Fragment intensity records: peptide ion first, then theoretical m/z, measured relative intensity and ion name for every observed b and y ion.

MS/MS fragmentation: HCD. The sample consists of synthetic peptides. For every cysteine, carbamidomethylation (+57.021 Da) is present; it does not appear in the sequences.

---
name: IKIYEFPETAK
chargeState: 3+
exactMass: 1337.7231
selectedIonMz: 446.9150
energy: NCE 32
mzs: [147.1128, 218.1499, 242.1863, 273.1501, 319.1976, 324.1918, 346.6843, 355.2704, 397.7260, 448.2402, 518.3337, 545.2930, 561.2975, 647.3763, 692.3614, 794.4447, 821.4039, 984.4673, 1097.5514]
intensities: [16, 10, 9, 55, 35, 2, 3, 5, 1, 21, 2, 100, 1, 13, 9, 3, 2, 3, 1]
annotation: ["y1", "y2", "b2", "y5^2", "y3", "b5^2", "y6^2", "b3", "b6^2", "y4", "b4", "y5", "b9^2", "b5", "y6", "b6", "y7", "y8", "y9"]

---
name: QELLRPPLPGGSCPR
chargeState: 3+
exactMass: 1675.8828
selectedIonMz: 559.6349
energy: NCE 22
mzs: [175.1190, 258.1085, 272.1717, 365.6687, 369.2189, 371.1925, 417.7452, 432.2024, 474.2873, 484.2766, 519.2635, 576.2559, 597.3140, 623.3511, 633.2773, 640.3777, 653.8561, 703.3665, 710.3981, 730.3301, 774.9194, 843.4141, 947.5673, 1037.5197]
intensities: [1, 8, 3, 100, 1, 3, 1, 1, 5, 1, 8, 3, 16, 14, 9, 1, 17, 1, 31, 38, 5, 1, 6, 1]
annotation: ["y1", "b2", "y2", "y7^2", "b6^2", "b3", "b7^2", "y3", "b8^2", "b4", "y10^2", "y5", "y11^2", "b12^2", "y6", "b5", "y12^2", "b13^2", "y13^2", "y7", "y14^2", "y8", "b8", "y10"]

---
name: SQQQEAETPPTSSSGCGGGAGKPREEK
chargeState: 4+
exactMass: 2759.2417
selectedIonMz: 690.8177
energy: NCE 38
mzs: [147.1128, 203.1026, 216.0979, 276.1554, 329.6796, 344.1565, 405.1980, 422.2378, 457.7563, 472.2150, 486.2671, 514.7778, 543.2885, 587.9443, 601.2576, 620.2952, 623.3038, 651.8146, 658.3519, 672.2947, 695.3306, 738.8466, 782.3626, 786.4468, 801.3373, 832.8865, 843.4683, 881.4128, 902.3850, 914.5054, 929.9392, 971.5269, 980.4631, 1028.5483, 1085.5698, 1245.6005, 1302.6219, 1389.6539, 1476.6859, 1563.7180, 1664.7656]
intensities: [5, 2, 32, 5, 2, 16, 1, 6, 4, 16, 4, 4, 8, 18, 22, 100, 6, 13, 64, 14, 14, 18, 41, 7, 9, 28, 22, 86, 8, 6, 44, 9, 2, 7, 14, 4, 6, 5, 4, 2, 2]
annotation: ["y1", "y3^2", "b2", "y2", "y5^2", "b3", "y3", "y7^2", "y8^2", "b4", "y9^2", "y10^2", "y11^2", "y18^3", "b5", "y19^3", "y12^2", "y13^2", "y5", "b6", "y14^2", "y15^2", "y16^2", "y6", "b7", "y17^2", "y7", "y18^2", "b8", "y8", "y19^2", "y9", "y20^2", "y10", "y11", "y12", "y13", "y14", "y15", "y16", "y17"]

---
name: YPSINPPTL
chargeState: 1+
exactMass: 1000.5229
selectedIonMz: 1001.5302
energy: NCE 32
mzs: [233.1496, 261.1234, 330.2024, 348.1554, 427.2551, 461.2395, 541.2980, 575.2824, 672.3351, 769.3879, 838.4669, 870.4356]
intensities: [2, 4, 11, 4, 100, 2, 6, 13, 3, 1, 2, 1]
annotation: ["y2", "b2", "y3", "b3", "y4", "b4", "y5", "b5", "b6", "b7", "y8", "b8"]

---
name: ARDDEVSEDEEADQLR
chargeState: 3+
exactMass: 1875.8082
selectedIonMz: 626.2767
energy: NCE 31
mzs: [175.1190, 288.2030, 387.1748, 416.2616, 458.1994, 509.2096, 531.2885, 587.2420, 602.3256, 686.3104, 731.3682, 773.3424, 860.4108, 902.3850, 903.3928, 975.4378, 1017.4120, 1104.4803, 1146.4546, 1191.5125]
intensities: [33, 21, 10, 32, 8, 9, 54, 73, 100, 80, 73, 42, 36, 33, 13, 39, 32, 15, 23, 8]
annotation: ["y1", "y2", "b7^2", "y3", "b4", "b9^2", "y4", "b5", "y5", "b6", "y6", "b7", "y7", "b8", "y15^2", "y8", "b9", "y9", "b10", "y10"]

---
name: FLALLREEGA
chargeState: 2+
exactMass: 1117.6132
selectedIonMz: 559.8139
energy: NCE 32
mzs: [147.0764, 261.1598, 332.1969, 394.2191, 405.1616, 445.2809, 561.2627, 674.3468, 714.4661, 787.4308, 843.5087, 858.4680, 971.5520, 972.5513, 1029.5728]
intensities: [4, 31, 14, 1, 1, 1, 10, 26, 1, 28, 1, 100, 10, 6, 1]
annotation: ["y2", "b2", "b3", "y7^2", "y4", "b4", "y5", "y6", "b6", "y7", "b7", "y8", "y9", "b8", "b9"]

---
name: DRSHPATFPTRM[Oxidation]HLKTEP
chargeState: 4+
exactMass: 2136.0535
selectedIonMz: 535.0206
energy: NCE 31
mzs: [116.0706, 248.6168, 297.1432, 332.6617, 359.1674, 383.1855, 458.2396, 474.2558, 496.2263, 517.5809, 547.9521, 564.7952, 597.9739, 613.3215, 631.6564, 674.6707, 674.6828, 686.8557, 737.3796, 772.8981, 775.8677, 832.4097, 912.4323]
intensities: [92, 7, 6, 24, 3, 11, 4, 8, 100, 10, 20, 5, 16, 11, 7, 23, 23, 5, 20, 8, 7, 8, 4]
annotation: ["y1", "b4^2", "b5^2", "b6^2", "b3", "b7^2", "y11^3", "y4", "b4", "b13^3", "y14^3", "y9^2", "b15^3", "y10^2", "b16^3", "b17^3", "y17^3", "y11^2", "y12^2", "y13^2", "b13^2", "b14^2", "b8"]